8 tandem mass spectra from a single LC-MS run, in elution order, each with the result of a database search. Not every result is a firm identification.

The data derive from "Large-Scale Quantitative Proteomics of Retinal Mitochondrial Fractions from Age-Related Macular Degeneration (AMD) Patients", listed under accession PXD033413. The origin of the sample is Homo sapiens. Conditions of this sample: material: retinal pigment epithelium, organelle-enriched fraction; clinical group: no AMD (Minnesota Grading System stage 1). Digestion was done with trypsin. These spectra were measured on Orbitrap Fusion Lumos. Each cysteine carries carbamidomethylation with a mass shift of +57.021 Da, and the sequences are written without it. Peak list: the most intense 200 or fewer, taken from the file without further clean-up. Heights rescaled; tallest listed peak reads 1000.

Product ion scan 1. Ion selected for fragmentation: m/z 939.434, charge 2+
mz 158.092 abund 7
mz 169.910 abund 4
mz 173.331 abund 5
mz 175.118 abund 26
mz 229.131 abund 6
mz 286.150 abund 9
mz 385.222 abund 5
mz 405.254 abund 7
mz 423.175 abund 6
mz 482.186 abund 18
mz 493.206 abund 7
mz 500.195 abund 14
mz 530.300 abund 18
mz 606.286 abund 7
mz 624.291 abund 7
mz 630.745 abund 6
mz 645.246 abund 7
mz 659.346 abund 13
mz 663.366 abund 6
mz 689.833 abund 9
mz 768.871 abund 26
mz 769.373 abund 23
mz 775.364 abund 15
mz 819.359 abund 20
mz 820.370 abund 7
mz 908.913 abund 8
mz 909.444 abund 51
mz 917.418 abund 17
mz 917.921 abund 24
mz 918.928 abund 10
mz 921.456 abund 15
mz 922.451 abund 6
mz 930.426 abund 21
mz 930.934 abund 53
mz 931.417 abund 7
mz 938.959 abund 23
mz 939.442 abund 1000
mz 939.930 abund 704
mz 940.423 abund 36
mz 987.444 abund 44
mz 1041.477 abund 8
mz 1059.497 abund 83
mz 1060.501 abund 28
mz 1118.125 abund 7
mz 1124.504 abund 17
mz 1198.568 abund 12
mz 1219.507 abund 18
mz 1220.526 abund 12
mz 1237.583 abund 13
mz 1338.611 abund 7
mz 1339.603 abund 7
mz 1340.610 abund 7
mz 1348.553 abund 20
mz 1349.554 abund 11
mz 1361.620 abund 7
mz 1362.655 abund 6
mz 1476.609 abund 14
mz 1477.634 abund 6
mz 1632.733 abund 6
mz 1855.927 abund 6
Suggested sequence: (-17.03)-QTEGTYRPSSEEQVGAR (prob. 0.99)
Taxon: Homo sapiens; Measured neutral mass: 1876.853 Da
Interpreted peaks: y1-NH3 (158.092); y1 (175.118); y2-NH3 (229.131); y3-NH3 (286.150); b5-H2O (482.186); b5 (500.195); y5 (530.300); b6-H2O (645.246); y6 (659.346); y12^2 (689.833); y14^2 (768.871); y14^2 iso1 (769.373); b7 (819.359); p-H2O^2 (930.426); y10-H2O (1041.477); y10 (1059.497); y10 iso1 (1060.501); y11-NH3 (1198.568); b11 (1219.507); b12 (1348.553); b12 iso1 (1349.554); b13 (1476.609)

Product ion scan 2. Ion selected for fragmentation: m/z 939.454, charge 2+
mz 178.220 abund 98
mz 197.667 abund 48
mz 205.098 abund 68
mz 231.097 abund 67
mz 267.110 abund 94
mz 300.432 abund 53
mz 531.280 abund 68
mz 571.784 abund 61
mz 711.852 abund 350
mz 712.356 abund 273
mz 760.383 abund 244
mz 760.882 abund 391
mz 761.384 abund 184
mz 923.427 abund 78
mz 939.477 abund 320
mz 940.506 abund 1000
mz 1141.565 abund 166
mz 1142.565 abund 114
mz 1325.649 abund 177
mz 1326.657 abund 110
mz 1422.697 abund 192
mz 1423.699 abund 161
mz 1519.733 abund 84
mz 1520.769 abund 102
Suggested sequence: TEQPPPSPQSSSGFLYR (prob. 0.90)
Taxon: Homo sapiens; Measured neutral mass: 1876.893 Da
Interpreted peaks: internal-GF (205.098); b2 (231.097); y13^2 (711.852); y13^2 iso1 (712.356); y14^2 (760.383); y14^2 iso1 (760.882); y14^2 iso2 (761.384); y10 (1141.565); y10 iso1 (1142.565); y12 (1325.649); y12 iso1 (1326.657); y13 (1422.697); y13 iso1 (1423.699); y14 (1519.733)

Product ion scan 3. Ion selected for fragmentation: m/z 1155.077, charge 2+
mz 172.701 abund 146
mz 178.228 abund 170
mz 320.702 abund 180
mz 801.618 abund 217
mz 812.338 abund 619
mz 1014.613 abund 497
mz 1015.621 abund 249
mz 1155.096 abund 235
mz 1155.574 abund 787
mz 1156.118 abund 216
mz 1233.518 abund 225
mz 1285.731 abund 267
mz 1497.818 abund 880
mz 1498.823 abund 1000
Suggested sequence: (-17.03)-QTEEGGNLPDAAEPDIISTIKK (prob. 0.60)
Measured neutral mass: 2308.139 Da
Interpreted peaks: b8 (812.338); y9 (1014.613); y9 iso1 (1015.621); y12 (1285.731); y14 (1497.818); y14 iso1 (1498.823)

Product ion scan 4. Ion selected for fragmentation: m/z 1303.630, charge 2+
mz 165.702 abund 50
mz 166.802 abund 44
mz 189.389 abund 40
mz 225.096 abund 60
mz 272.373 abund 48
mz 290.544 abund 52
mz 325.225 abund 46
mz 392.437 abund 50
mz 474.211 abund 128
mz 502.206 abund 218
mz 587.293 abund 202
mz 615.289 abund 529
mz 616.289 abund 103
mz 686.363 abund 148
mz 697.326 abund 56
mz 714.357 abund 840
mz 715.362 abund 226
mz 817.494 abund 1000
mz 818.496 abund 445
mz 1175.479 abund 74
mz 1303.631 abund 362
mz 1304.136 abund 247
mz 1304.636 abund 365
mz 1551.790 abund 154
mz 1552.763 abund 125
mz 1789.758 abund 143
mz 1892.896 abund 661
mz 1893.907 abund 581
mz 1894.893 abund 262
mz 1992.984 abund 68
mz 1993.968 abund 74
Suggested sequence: YNSHLVPEDGTLTCSDPGIYVLR (prob. 0.60)
Measured neutral mass: 2605.245 Da
Interpreted peaks: internal-SH (225.096); a4 (474.211); b4 (502.206); a5 (587.293); b5 (615.289); b5 iso1 (616.289); a6 (686.363); b6-NH3 (697.326); b6 (714.357); b6 iso1 (715.362); y7 (817.494); y7 iso1 (818.496); p^2 (1303.631); p^2 iso1 (1304.136); p^2 iso2 (1304.636); y14 (1551.790); b16 (1789.758); y17 (1892.896); y17 iso1 (1893.907)

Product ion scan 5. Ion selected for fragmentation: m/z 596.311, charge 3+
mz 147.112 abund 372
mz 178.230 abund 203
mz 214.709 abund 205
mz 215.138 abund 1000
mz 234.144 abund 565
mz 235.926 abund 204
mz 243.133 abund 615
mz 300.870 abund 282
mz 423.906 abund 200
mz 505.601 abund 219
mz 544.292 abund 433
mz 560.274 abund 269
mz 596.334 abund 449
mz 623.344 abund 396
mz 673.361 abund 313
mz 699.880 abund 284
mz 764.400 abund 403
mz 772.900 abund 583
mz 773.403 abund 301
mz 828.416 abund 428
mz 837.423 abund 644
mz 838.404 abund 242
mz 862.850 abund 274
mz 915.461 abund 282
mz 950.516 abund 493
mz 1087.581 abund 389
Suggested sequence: IEEQSLHDVLFELSK (prob. 0.90)
Taxon: Homo sapiens; Measured neutral mass: 1785.911 Da
Interpreted peaks: y1 (147.112); a2 (215.138); y2 (234.144); b2 (243.133); y9^2 (544.292); y5 (623.344); y13^2 (772.900); y13^2 iso1 (773.403); y14-H2O^2 (828.416); y8 (950.516); y9 (1087.581)

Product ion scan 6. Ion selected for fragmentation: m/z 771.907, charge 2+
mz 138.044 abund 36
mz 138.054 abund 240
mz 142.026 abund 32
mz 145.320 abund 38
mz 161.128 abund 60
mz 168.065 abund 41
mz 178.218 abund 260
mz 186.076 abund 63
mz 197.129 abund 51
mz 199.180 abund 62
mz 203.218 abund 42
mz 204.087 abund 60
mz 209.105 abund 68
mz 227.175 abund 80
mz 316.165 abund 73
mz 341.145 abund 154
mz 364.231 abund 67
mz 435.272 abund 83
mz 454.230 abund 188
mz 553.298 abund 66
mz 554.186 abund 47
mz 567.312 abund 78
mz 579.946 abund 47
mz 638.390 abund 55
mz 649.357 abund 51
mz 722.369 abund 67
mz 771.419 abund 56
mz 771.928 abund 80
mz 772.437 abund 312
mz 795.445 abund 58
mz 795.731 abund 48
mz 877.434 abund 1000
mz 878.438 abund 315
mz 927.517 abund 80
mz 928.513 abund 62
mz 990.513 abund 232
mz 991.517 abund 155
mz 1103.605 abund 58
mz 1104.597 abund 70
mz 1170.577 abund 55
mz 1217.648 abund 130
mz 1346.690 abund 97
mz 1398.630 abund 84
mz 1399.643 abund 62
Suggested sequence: VPENLLPFAVQCR (prob. 0.99)
Taxon: Homo sapiens; Measured neutral mass: 1541.799 Da
Interpreted peaks: b2 (197.129); internal-LL-CO (199.180); internal-LL (227.175); internal-PFA (316.165); internal-PEN (341.145); internal-PENL (454.230); b5 (553.298); internal-PENLL (567.312); b6-NH3 (649.357); y12^2 (722.369); y7 (877.434); y7 iso1 (878.438); y8 (990.513); y8 iso1 (991.517); y9 (1103.605); y10 (1217.648); y11 (1346.690)

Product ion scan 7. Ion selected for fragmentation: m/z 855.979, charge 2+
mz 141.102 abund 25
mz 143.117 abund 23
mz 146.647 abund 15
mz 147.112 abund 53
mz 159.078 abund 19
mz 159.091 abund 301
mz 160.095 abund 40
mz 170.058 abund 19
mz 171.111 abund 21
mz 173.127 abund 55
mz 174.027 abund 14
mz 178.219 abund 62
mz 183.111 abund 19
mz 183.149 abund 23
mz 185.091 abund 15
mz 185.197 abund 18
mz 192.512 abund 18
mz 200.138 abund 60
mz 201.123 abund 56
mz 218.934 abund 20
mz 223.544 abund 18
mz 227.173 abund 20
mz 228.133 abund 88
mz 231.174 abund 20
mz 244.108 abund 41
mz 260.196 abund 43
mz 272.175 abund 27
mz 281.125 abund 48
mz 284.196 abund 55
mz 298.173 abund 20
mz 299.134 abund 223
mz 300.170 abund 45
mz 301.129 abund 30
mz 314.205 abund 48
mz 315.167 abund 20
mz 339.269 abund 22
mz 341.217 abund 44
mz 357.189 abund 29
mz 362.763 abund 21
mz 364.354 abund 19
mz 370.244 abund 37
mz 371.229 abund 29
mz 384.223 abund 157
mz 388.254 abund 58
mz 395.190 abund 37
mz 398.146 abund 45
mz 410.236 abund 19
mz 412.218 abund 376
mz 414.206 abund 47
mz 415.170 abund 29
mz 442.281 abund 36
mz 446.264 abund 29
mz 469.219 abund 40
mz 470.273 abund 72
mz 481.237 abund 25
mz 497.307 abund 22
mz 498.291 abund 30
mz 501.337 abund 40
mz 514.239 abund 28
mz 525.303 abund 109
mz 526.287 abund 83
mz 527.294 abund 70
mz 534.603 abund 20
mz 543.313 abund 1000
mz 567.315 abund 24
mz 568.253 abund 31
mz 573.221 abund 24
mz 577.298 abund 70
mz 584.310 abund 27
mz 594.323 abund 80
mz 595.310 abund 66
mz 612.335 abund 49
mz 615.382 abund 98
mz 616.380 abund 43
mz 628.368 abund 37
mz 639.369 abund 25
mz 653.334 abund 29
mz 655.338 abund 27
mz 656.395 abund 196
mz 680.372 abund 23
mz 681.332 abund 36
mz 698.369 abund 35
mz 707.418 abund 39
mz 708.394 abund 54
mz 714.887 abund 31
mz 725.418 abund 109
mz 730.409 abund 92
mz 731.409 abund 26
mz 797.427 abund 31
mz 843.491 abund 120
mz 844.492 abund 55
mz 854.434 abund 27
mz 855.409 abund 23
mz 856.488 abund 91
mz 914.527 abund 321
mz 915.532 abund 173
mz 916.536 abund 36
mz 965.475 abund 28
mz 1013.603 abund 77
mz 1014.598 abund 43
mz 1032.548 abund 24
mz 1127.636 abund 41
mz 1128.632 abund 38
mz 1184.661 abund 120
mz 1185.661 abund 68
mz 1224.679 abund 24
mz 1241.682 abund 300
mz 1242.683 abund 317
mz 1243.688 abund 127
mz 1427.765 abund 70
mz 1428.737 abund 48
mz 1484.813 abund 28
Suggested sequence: LGIWGGNVALDNLQIK (prob. 0.99)
Taxon: Homo sapiens; Measured neutral mass: 1709.943 Da
Interpreted peaks: a2 (143.117); y1 (147.112); W immonium (159.091); W immonium iso1 (160.095); b2 (171.111); y2 (260.196); b3 (284.196); internal-WGG (301.129); internal-GIW (357.189); y3-H2O (370.244); y3-NH3 (371.229); y3 (388.254); internal-WGGN (415.170); a4 (442.281); b4 (470.273); y9-H2O^2 (498.291); y4 (501.337); b6 (584.310); y12-H2O^2 (612.335); y5 (615.382); y5 iso1 (616.380); b7-NH3 (681.332); y6 (730.409); y6 iso1 (731.409); b8 (797.427); y7 (843.491); y7 iso1 (844.492); y8 (914.527); y8 iso1 (915.532); y8 iso2 (916.536); y9 (1013.603); y9 iso1 (1014.598); y10 (1127.636); y10 iso1 (1128.632); y11 (1184.661); y11 iso1 (1185.661); y12 (1241.682); y12 iso1 (1242.683); y12 iso2 (1243.688); y13 (1427.765)

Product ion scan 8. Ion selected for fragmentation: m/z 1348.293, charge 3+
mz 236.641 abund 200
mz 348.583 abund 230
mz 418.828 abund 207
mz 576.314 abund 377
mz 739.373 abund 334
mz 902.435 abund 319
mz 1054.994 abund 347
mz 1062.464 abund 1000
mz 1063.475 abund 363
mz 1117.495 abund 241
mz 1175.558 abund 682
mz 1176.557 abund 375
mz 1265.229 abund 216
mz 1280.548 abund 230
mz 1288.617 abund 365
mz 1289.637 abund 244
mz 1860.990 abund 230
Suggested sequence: VSCSDNLNQVYIDISNIPTTEDEFLLCYYSNSLR (prob. 0.60)
Measured neutral mass: 4041.857 Da
Interpreted peaks: y5 (576.314); y6 (739.373); y7 (902.435); y8 (1062.464); y8 iso1 (1063.475); b10 (1117.495); y9 (1175.558); y9 iso1 (1176.557); b11 (1280.548); y10 (1288.617)